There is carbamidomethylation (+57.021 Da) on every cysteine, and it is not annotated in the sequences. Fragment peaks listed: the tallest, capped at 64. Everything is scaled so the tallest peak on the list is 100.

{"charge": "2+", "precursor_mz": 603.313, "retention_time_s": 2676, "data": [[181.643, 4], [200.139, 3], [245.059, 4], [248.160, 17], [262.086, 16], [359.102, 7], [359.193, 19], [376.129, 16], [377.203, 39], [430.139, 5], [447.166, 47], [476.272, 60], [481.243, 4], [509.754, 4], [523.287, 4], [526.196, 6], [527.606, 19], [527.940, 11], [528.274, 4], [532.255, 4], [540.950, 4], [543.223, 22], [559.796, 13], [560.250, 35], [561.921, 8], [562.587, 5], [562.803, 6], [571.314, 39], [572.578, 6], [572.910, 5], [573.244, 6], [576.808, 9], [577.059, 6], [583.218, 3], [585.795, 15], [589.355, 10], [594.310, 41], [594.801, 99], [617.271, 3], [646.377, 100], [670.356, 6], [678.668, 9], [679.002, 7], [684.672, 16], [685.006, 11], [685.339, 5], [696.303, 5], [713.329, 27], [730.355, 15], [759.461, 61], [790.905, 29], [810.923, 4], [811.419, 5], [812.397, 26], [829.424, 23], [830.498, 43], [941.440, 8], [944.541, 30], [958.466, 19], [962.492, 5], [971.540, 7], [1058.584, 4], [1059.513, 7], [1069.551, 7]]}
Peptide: M(ox)NNALGLVETK
Probability correct: 0.99
Calculated mass: 1204.6122 Da
Intensity explained: 77%
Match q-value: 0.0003
Precursor neutral mass: 1204.611 Da
Fragment ions:
- 248.16: y2
- 377.20: y3
- 476.27: y4
- 589.36: y5
- 646.38: y6
- 759.46: y7
- 830.50: y8
- 944.54: y9
- 1058.58: y10
- 262.09: b2
- 376.13: b3
- 447.17: b4
- 560.25: b5
- 617.27: b6
- 730.36: b7
- 829.42: b8
- 958.47: b9
- 1059.51: b10
- 359.19: y3-H2O
- 245.06: b2-NH3
- 359.10: b3-NH3
- 430.14: b4-NH3
- 543.22: b5-NH3
- 713.33: b7-NH3
- 811.42: b8-H2O
- 812.40: b8-NH3
- 941.44: b9-NH3
- 532.26: a5
- 571.31: precursor-CH4SO²⁺
- 594.31: precursor-H2O²⁺
- 594.80: precursor-NH3²⁺

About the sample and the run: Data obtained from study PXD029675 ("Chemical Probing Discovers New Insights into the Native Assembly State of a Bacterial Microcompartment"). Sample: Salmonella enterica subsp. enterica serovar Typhimurium str. LT2. Sample details: strain: LT2; treatment: DSSO cross-linker. The digest was prepared with trypsin. Run on Orbitrap Fusion Lumos, fragmented with CID.